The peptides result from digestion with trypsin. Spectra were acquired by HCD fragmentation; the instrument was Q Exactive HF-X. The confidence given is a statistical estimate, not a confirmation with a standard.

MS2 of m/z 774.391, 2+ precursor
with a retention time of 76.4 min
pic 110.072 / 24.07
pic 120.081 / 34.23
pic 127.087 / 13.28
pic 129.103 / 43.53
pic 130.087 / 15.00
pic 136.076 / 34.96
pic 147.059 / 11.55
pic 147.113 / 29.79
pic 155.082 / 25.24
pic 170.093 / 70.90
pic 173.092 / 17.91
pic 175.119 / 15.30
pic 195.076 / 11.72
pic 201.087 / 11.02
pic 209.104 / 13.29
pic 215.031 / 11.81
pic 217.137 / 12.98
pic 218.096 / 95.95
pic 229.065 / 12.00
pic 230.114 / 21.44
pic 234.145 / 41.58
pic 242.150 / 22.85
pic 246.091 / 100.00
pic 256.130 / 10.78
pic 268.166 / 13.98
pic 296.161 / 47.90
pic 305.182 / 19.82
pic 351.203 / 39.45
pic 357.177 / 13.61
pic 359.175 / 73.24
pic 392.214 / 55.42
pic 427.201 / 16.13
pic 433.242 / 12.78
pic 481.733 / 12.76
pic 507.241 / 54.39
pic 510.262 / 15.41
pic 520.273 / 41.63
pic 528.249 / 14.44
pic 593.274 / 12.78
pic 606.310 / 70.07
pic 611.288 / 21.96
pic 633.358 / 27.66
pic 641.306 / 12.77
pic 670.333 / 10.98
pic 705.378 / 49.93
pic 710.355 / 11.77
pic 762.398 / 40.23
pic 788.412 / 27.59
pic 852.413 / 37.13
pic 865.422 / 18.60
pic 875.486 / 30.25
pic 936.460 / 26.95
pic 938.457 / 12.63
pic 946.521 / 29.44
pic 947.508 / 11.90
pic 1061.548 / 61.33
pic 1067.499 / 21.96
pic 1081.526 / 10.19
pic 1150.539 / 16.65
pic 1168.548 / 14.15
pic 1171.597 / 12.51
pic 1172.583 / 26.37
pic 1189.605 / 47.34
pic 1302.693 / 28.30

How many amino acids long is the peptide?
It has 14 residues.

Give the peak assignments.
m/z 147.113: y1 +K
m/z 234.145: y2 +S
m/z 305.182: y3 +A
m/z 433.242: y4 +Q
m/z 520.273: y5 +S
m/z 633.358: y6 +L
m/z 762.398: y7 +E
m/z 875.486: y8 +L
m/z 946.521: y9 +A
m/z 1061.548: y10 +D
m/z 1189.605: y11 +Q
m/z 1302.693: y12 +L
m/z 246.091: b2 +NM
m/z 359.175: b3 +L
m/z 129.103: y1-H2O
m/z 130.087: y1-NH3
m/z 1171.597: y11-H2O
m/z 1172.583: y11-NH3
m/z 229.065: b2-NH3
m/z 218.096: a2
m/z 242.150: int(LQ)
m/z 357.177: int(LQD)

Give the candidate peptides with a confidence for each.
{"NMLQDALELSQASK": "confident"}

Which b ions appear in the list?
b2 and b3.

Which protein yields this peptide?
Uncharacterized protein (Esi_0176_0063, D8LGT3), residues 175 to 188.